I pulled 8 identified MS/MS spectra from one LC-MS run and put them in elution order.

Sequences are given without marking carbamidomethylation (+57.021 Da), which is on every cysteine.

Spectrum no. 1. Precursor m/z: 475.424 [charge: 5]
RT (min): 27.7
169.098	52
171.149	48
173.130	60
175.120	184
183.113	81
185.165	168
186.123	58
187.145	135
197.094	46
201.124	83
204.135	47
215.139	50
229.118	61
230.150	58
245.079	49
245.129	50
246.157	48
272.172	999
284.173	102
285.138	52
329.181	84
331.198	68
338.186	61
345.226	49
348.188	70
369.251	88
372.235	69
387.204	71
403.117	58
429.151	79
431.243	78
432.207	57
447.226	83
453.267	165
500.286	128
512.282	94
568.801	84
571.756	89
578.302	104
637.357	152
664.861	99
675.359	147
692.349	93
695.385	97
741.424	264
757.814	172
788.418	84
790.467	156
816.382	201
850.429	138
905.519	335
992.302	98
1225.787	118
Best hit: AIVNTHHHYDHSDGNPFFHK
Estimated probability: 90%
Also possible: nothing close
Taxon: Candida albicans
Peak annotations:
mz,ion
284.173,y_2
338.186,y_5++
387.204,b_7++
431.243,y_3
447.226,b_8-NH3++
578.302,y_4
675.359,y_5

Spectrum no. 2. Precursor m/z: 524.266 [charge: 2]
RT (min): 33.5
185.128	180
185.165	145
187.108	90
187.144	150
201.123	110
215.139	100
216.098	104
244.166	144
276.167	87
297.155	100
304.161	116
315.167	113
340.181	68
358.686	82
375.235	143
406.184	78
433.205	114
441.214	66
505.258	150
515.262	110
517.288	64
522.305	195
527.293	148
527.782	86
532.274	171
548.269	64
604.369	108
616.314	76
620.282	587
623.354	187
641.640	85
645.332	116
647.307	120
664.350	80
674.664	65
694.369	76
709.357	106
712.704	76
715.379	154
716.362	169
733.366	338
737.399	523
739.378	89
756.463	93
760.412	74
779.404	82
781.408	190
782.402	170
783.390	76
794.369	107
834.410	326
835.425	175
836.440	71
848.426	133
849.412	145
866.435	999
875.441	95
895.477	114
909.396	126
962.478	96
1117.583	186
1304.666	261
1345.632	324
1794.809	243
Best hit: GGVTLDVCAR
Estimated probability: 99%
Also possible: nothing close
Taxon: Candida albicans
Peak annotations:
mz,ion
297.155,b_4-H2O
315.167,b_4
406.184,y_3
505.258,y_4
515.262,parent-H2O++
620.282,y_5
733.366,y_6
834.410,y_7

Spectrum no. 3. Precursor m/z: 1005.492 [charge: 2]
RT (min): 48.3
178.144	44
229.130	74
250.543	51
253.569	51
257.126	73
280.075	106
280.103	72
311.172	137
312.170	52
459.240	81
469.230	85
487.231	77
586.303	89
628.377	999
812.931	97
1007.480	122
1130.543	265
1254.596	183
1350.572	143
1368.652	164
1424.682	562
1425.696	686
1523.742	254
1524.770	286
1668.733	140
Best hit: GAGAMVVGICSTYDPEKVR
Estimated probability: 90%
Also possible: nothing close
Taxon: Candida albicans
Peak annotations:
mz,ion
229.130,a_4
257.126,b_4
459.240,a_6
469.230,b_6-H2O
487.231,b_6
586.303,b_7
628.377,y_5
1254.596,y_10
1424.682,y_12
1425.696,y_12 isotope
1523.742,y_13

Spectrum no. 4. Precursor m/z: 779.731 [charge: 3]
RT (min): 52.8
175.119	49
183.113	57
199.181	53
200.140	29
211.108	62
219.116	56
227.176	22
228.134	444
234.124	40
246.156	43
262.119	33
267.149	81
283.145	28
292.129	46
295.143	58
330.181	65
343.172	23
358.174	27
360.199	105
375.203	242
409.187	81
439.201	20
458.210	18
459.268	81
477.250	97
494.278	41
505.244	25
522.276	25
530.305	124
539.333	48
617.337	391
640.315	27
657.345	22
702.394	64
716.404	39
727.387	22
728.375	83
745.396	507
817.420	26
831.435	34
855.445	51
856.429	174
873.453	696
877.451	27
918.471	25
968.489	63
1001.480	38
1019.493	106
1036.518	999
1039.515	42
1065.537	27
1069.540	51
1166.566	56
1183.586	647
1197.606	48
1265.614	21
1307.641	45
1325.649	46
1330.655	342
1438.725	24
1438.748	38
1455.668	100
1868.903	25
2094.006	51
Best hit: LLNQDSDILQQTHDNLSINR
Estimated probability: 90%
Also possible: nothing close
Taxon: Candida albicans
Peak annotations:
mz,ion
175.119,y_1
199.181,a_2
227.176,b_2
716.404,y_6
831.435,y_7
877.451,y_15++
968.489,y_8
1069.540,y_9
1197.606,y_10
1307.641,y_11-H2O
1325.649,y_11
1438.748,y_12
1868.903,y_16
2094.006,y_18-NH3
Probably co-isolated: LNFFYQQSAVNAR, charge 2, m/z 779.39; its peaks: b_2 228.134, y_2 246.156, y_3 360.199, b_3 375.203, y_4 459.268, y_5 530.305, y_6 617.337, y_7 745.396, y_8 873.453, y_9 1036.518, y_10 1183.586, y_11 1330.655

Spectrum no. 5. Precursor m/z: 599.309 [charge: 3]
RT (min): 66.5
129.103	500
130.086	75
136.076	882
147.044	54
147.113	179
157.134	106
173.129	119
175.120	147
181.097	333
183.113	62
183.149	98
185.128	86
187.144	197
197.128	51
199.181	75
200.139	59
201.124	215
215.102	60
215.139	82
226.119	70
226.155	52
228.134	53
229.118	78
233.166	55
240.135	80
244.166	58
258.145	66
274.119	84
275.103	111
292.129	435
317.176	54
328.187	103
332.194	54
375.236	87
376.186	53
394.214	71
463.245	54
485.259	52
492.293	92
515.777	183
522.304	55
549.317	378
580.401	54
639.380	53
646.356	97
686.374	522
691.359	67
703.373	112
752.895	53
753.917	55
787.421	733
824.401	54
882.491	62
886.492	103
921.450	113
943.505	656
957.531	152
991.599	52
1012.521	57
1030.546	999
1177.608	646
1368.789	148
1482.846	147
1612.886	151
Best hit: YQVDLFSGVTHGFAVR
Estimated probability: 99%
Also possible: nothing close
Peak annotations:
mz,ion
136.076,imm Y
173.129,VT-CO internal
175.120,y_1
183.113,VT-H2O internal
200.139,QV-CO internal
201.124,VT internal
215.102,VD internal
228.134,QV internal
229.118,DL internal
240.135,GVT-H2O internal
258.145,GVT internal
274.119,b_2-H2O
275.103,b_2-NH3
292.129,b_2
328.187,VDL internal
376.186,DLF internal
394.214,y_7++
492.293,y_4
515.777,y_10++
549.317,y_5
686.374,y_6
703.373,y_13++
752.895,y_14++
787.421,y_7
886.492,y_8
943.505,y_9
1012.521,y_10-H2O
1030.546,y_10
1177.608,y_11

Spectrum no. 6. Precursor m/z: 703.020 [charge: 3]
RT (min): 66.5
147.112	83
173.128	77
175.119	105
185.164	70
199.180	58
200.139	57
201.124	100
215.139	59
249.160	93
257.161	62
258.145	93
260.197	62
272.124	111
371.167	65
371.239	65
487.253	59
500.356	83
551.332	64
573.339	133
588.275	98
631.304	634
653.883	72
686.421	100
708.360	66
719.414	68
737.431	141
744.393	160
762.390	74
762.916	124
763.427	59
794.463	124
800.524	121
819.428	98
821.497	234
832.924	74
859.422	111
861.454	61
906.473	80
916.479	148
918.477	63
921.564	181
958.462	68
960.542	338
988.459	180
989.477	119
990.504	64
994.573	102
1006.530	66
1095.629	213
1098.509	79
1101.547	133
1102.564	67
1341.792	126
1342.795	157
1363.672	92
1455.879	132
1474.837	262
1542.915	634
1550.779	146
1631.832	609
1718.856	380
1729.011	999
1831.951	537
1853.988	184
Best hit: DKLSYTLNAIEDIPETER
Estimated probability: 90%
Also possible: nothing close
Taxon: Candida albicans
Peak annotations:
mz,ion
175.119,y_1
631.304,y_5
708.360,b_6
744.393,y_6
859.422,y_7
958.462,b_17-NH3++
988.459,y_8
1006.530,b_9
1101.547,y_9
1102.564,b_10-NH3
1363.672,b_12

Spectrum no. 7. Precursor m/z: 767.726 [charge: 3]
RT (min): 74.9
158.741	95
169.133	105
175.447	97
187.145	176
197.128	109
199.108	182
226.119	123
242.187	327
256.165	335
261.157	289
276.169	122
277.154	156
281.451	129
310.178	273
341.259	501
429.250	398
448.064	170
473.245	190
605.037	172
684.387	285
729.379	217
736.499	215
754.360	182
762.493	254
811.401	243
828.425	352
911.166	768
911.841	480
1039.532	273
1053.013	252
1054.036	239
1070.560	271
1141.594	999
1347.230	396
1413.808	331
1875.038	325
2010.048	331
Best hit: VPTDEEFKTIAELQNLYYK
Estimated probability: 90%
Also possible: nothing close
Taxon: Candida albicans
Peak annotations:
mz,ion
169.133,a_2
197.128,b_2
310.178,y_2
473.245,y_3
811.401,y_6-NH3
828.425,y_6
1053.013,y_17++
1070.560,y_8
1141.594,y_9

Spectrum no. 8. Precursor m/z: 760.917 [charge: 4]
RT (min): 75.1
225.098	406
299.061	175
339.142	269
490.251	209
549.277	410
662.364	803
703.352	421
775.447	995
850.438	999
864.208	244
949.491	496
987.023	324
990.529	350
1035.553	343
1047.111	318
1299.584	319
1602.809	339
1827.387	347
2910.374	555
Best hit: SHNPIILPVVNPSREPEVLVFNVDDIK
Estimated probability: 90%
Also possible: nothing close
Taxon: Candida albicans
Peak annotations:
mz,ion
225.098,b_2
339.142,b_3
490.251,y_4
549.277,b_5
662.364,b_6
775.447,b_7
850.438,y_7
949.491,y_8
1035.553,y_18++

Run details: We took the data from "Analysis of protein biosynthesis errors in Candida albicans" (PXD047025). Sample from Candida albicans. Sample details: strain: T0; genotype: wild type; material: cells; medium: YPD; time: exponential phase (OD 1.0-1.5). Protease used: trypsin. Run on Q Exactive.